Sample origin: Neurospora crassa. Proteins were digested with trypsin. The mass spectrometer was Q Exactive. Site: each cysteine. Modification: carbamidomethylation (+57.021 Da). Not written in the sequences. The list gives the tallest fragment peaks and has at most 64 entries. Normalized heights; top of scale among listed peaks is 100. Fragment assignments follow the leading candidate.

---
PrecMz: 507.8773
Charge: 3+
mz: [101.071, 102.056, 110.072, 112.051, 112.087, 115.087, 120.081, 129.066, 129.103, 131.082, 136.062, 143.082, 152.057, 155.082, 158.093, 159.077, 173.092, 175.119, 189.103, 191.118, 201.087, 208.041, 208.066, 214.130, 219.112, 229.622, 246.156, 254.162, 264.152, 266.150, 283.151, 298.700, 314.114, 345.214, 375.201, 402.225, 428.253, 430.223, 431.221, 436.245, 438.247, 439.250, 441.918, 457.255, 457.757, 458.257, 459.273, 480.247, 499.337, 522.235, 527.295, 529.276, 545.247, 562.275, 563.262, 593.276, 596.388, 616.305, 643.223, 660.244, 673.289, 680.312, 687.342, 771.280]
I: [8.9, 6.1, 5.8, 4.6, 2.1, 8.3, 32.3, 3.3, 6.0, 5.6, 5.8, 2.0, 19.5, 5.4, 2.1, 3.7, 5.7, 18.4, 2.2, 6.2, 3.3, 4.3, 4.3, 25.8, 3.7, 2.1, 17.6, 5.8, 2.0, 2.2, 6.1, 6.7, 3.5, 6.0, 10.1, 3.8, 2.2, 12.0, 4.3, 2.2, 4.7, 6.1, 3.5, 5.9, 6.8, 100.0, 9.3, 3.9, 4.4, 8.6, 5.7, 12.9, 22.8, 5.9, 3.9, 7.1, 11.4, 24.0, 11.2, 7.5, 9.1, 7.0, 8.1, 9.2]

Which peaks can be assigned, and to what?
y1 = 175.119, y2 = 246.156, y3 = 375.201, y4 = 522.235, y5 = 593.276, b2 = 214.130, b5 = 643.223, b6 = 771.280, y1-NH3 = 158.093, y5-CH4SO = 529.276, y6-CH4SO = 616.305, y7-CH4SO = 687.342, b3-H3PO4 = 283.151, b4-H3PO4 = 430.223, b5-H3PO4 = 545.247, imm(Q) = 101.071, imm(E) = 102.056, imm(R-NH3) = 112.087, imm(F) = 120.081

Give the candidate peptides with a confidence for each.
RGS(ph)FDQASAM(ox)EAR
Reliability: confident, 99%

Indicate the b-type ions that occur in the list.
b2, b5 and b6.

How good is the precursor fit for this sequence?
Referenced to the computed m/z of 507.8766, the error is +1.4 ppm.

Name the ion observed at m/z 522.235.
m/z 522.235 is labelled y4, which refers to the last 4 residues (MEAR), charge 1+.

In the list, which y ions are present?
y1, y2, y3, y4 and y5.